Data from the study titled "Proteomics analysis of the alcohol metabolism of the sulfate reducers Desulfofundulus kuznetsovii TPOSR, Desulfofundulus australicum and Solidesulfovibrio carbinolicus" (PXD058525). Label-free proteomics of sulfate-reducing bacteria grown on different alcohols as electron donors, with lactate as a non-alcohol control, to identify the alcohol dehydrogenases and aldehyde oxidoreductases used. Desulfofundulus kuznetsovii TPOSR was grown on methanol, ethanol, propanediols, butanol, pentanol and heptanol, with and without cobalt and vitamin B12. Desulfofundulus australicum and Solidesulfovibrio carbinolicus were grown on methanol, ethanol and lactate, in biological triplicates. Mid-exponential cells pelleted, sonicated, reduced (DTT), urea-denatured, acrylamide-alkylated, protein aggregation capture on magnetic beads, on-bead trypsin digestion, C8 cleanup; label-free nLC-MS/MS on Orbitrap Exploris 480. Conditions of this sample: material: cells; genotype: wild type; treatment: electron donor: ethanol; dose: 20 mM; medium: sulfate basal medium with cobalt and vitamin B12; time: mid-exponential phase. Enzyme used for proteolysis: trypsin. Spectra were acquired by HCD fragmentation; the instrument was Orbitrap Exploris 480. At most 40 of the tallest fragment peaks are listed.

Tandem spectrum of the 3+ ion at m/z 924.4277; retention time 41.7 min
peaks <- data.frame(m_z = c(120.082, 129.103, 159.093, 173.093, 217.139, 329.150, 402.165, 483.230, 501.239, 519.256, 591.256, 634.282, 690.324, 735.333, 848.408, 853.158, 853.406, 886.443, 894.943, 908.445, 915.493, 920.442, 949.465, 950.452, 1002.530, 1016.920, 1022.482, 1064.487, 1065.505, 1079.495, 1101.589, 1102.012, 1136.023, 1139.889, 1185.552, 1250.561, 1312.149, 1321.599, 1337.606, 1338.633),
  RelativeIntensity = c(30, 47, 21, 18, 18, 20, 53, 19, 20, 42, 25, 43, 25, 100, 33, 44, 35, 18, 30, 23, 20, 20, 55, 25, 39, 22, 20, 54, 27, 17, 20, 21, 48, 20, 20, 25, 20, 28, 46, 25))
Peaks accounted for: 159.093 imm. W, 173.093 b2, 329.150 internal NDV, 402.165 b4, 483.230 b5-18, 501.239 b5, 519.256 y5, 634.282 y6, 735.333 y7, 848.408 y8, 949.465 y9, 1064.487 y10, 1136.023 y20^2+, 1185.552 y21^2+, 1250.561 y11, 1321.599 b12, 1337.606 y12
Ranked matches:
  ATNDVATEMMKEISWDTLTDEASGR	0.99
Monoisotopic mass: 2770.2426 Da; Mass error: +6.7 ppm; Matched intensity: 52%; Protein match: DNA-directed RNA polymerase subunit beta' (rpoC, A0A4P6HIE3); Position in protein: 683-707; Observed mass: 2770.261 Da; Order not shown by the fragments: A1-T2, N3-D4, A6-E12, E21-R25